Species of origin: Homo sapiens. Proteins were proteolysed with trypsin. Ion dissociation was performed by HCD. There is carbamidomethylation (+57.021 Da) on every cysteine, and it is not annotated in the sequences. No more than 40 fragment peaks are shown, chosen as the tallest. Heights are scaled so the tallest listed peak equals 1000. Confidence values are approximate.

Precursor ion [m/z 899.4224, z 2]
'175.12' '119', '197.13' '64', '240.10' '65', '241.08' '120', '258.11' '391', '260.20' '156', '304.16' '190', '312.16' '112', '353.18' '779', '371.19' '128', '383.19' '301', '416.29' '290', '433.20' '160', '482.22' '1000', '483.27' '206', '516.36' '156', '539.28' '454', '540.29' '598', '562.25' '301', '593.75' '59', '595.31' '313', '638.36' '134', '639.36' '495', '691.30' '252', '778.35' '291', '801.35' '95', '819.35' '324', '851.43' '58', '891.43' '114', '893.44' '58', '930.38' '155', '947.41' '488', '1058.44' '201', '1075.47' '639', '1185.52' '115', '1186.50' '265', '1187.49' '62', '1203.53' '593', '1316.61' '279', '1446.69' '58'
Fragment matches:
- y1 +R, 175.12
- y2 +E, 304.16
- y3 +E, 433.20
- y4 +E, 562.25
- y5 +E, 691.30
- y6 +Q, 819.35
- y7 +Q, 947.41
- y8 +Q, 1075.47
- y9 +Q, 1203.53
- y10 +L, 1316.61
- b3 +[Gln->pyro-Glu]-QLQ, 353.18
- b4 +E, 482.22
- b5 +L, 595.31
- b7 +QQ, 851.43
- y7-NH3, 930.38
- y8-NH3, 1058.44
- y9-H2O, 1185.52
- y9-NH3, 1186.50
- y9-NH3++, 593.75
- y12-H2O++, 778.35
- a2, 197.13
- int QE-H2O, 240.10
- int QE, 258.11
- int LQE, 371.19
Match: [Gln->pyro-Glu]-QLQELQQQQEEEER [0.99]
Explained intensity: 68%; Bonds covered: 11 of 13; From protein: Nitric oxide-associated protein 1 (NOA1, Q8NC60); Position in protein: 90-103; Organism: Homo sapiens; Order not fixed by the main ion series: Q1-Q3